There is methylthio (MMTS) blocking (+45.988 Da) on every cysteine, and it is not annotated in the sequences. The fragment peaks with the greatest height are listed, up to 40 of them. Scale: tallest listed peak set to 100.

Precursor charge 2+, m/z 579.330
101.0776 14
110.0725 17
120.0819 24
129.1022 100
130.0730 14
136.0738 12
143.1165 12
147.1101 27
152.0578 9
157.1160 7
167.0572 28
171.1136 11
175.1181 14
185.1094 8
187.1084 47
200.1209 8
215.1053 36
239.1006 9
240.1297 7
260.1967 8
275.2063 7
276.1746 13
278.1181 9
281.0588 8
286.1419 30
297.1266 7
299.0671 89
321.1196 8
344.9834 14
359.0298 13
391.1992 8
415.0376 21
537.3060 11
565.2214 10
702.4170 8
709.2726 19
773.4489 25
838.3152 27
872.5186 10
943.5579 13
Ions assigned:
y1 +K 147.1101
y2 +K 275.2063
y6 702.4170
y7 +A 773.4489
y8 +V 872.5186
y9 +A 943.5579
b2 +DV 215.1053
b3 +A 286.1419
y1-H2O 129.1022
a2 187.1084
Rank 1: DVAVAQAVEKK
Reliability: 99%
Modifications: none
Formula: C50H88N14O17
Theoretical neutral mass: 1156.6452 Da
Explained intensity: 40%
Cleavages seen: 6 of 10
Species: Solanum tuberosum
Neutral mass: 1156.645 Da

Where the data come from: Taxonomy: Solanum tuberosum. Sample details: material: tuber tissue. Cleavage enzyme: trypsin. Mass spectrometer used: Q Exactive.